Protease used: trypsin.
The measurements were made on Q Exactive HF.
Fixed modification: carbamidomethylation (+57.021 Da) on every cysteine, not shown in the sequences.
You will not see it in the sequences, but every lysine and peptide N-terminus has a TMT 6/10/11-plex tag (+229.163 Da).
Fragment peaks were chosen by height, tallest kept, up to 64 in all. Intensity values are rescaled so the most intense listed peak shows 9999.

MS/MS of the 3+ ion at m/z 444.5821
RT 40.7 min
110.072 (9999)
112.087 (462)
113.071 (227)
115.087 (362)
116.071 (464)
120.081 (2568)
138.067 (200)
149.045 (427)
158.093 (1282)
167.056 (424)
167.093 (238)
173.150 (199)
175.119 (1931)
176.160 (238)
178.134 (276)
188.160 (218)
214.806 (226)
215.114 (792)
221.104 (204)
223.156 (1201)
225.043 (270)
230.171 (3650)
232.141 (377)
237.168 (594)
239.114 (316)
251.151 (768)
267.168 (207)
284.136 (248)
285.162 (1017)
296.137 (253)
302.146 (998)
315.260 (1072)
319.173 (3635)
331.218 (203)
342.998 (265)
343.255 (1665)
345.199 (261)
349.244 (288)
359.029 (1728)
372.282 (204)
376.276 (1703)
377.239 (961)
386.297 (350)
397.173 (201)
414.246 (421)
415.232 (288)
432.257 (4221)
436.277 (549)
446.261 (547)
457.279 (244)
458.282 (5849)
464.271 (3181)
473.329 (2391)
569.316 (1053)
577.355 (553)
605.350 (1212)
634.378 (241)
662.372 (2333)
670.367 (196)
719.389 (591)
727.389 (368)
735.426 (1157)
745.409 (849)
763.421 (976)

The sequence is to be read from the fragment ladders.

In neutral form, the 3+ precursor at m/z 444.5821 has a mass of 1330.724 Da.

y ladder, read from the C-terminal end, beginning with water plus a proton (19.018):
y1 175.119: +156.101 = R
y2 232.141: +57.022 = G
y3 319.173: +87.032 = S
y4 432.257: +113.084 = L/I
y5 569.316: +137.059 = H
y6 670.367: +101.051 = T
y7 727.389: +57.022 = G
Between the last y ion and the whole peptide (MH+): 604.34 = a stretch that the mass alone does not identify

Reading from the N-terminal end, the b series starts at a proton (1.007):
b1 343.255: +342.248 = L/I with the terminal +229.16
b2 458.282: +115.027 = D
b3 605.350: +147.068 = F
b4 662.372: +57.022 = G
b5 763.421: +101.049 = T

Answer: the peptide is IDFGTHISGR, with calculated mass 1330.720 Da. Note that the steps do not separate L from I.

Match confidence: confident
Assigned peaks:
y1	175.12
y2	232.14
y3	319.17
y4	432.26
y5	569.32
y5 2+	285.16
y6	670.37
y7	727.39
b1	343.26
b2	458.28
b3	605.35
b4	662.37
b5	763.42
y1-NH3	158.09
y2-NH3	215.11
y3-NH3	302.15
y4-H2O	414.25
y4-NH3	415.23
b5-H2O	745.41
a1	315.26
a3	577.36
a4	634.38
a5	735.43
internal TH-H2O	221.10
internal HI-CO	223.16
internal TH	239.11
internal HI	251.15
internal GTH	296.14
immonium H	110.07
immonium R-NH3	112.09
immonium F	120.08
whole tag	230.17